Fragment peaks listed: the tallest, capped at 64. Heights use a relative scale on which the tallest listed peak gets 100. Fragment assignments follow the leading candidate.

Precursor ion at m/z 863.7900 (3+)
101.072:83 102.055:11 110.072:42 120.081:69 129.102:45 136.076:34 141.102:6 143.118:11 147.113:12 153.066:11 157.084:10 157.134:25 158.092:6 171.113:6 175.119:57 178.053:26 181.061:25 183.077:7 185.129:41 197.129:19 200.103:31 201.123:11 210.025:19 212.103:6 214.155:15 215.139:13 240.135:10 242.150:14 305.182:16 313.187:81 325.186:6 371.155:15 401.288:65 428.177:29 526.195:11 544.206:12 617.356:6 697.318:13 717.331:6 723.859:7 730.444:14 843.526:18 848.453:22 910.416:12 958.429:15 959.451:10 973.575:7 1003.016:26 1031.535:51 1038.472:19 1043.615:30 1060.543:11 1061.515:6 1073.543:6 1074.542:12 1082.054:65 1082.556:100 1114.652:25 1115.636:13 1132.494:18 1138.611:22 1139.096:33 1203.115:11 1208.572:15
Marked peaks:
y1	175.119
y3	401.288
y5	617.356
y6	730.444
y7	843.526
y9	1043.615
y10	1114.652
y14^2	848.453
y17^2	1003.016
y18^2	1031.535
y19^2	1082.054
y20^2	1138.611
b2	185.129
b3	313.187
y1-NH3	158.092
y19-NH3^2	1073.543
a2	157.134
int. IT-H2O	197.129
int. AQ	200.103
int. QI-CO	214.155
int. IT	215.139
int. QI	242.150
imm Q	101.072
imm E	102.055
imm H	110.072
y19^2 isotope	1082.556
Proposed peptides:
#1 IAQITGPPDRC[Carbamidomethyl]QHAAEIITDLLR as its M+1 isotope (probable)
Formula: C111H186N34O35S | Intensity explained: 60% | Bonds covered: 13 of 22 | Residues the ladder does not order: I1-A2, P7-D9, R10-H13, A15-E16, T19-D20

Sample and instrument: Source species: Homo sapiens. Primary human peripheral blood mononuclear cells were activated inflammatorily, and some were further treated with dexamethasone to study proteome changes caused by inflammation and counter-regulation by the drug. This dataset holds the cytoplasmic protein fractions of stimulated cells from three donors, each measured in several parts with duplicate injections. Recorded for this sample: material: peripheral blood mononuclear cells; treatment: inflammatory stimulation; extract: cytoplasmic protein fraction; method: Q Exactive, shotgun LC-MS/MS. The proteins had been digested by trypsin. Fragmentation mode: HCD.